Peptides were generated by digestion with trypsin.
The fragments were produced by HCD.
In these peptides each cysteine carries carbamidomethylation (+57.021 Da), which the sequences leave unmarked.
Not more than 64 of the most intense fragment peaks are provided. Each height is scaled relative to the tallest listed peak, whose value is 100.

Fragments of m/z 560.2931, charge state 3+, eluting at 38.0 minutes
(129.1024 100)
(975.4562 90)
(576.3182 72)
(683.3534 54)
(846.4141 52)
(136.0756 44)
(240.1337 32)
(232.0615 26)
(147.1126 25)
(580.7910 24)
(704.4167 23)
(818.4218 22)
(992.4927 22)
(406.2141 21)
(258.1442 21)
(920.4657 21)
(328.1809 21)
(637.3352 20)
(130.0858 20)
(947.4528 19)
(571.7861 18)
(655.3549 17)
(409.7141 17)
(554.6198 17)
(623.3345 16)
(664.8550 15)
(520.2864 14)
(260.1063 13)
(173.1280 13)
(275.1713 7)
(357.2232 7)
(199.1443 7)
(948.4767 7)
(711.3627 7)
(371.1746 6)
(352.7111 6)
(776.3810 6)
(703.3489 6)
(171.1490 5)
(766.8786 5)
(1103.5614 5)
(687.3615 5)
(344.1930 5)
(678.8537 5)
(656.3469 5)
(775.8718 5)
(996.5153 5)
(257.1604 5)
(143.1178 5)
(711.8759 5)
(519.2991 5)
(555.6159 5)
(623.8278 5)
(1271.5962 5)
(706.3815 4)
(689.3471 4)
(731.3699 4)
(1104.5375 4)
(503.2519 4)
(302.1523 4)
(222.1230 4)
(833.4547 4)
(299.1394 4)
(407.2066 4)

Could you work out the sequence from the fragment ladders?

Precursor (3+) at m/z 560.2931: neutral mass 1677.857 Da.

Reading the y ions from the C-terminus, with water plus a proton (19.018) as the start:
y1 147.1126: +128.0948 = K
y2 275.1713: +128.0587 = Q
y3 406.2141: +131.0428 = M
y4 519.2991: +113.0850 = L/I
y5 576.3182: +57.0191 = G
y6 704.4167: +128.0985 = K
y7 833.4547: +129.0380 = E
y8 996.5153: +163.0606 = Y
Whole peptide (MH+) minus the last y ion: 682.35 = a gap of unknown composition

Reading from the N-terminal end, the b series starts at a proton (1.007):
b(n) 357.2232: +356.2159 = a gap of unknown composition
b(n) 520.2864: +163.0632 = Y
b(n) 683.3534: +163.0670 = Y
b(n) 846.4141: +163.0607 = Y
b(n) 975.4562: +129.0421 = E
b(n) 1103.5614: +128.1052 = K

These steps get as far as (356.2159 Da)YYYEKGLMQK, leaving the gaps open. I and L are not distinguished.

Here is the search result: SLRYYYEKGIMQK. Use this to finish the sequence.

Gap 356.2159 -> SLR (356.217)
The whole peptide comes to 1677.855 Da, against 1677.857 measured.

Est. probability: 99%
Annotation:
129.1024 y1-H2O
130.0858 y1-NH3
136.0756 imm(Y)
147.1126 y1
173.1280 a2
257.1604 y2-H2O
258.1442 y2-NH3
260.1063 MQ internal
275.1713 y2
302.1523 GIM internal
344.1930 y6-NH3++
352.7111 y6++
357.2232 b3
406.2141 y3
503.2519 b4-NH3
519.2991 y4
520.2864 b4
554.6198 precursor-NH3+++
571.7861 b9-H2O++
576.3182 y5
580.7910 b9++
637.3352 b10++
655.3549 a5
683.3534 b5
704.4167 y6
731.3699 y11-NH3++
766.8786 b12++
818.4218 a6
833.4547 y7
846.4141 b6
975.4562 b7
996.5153 y8
1103.5614 b8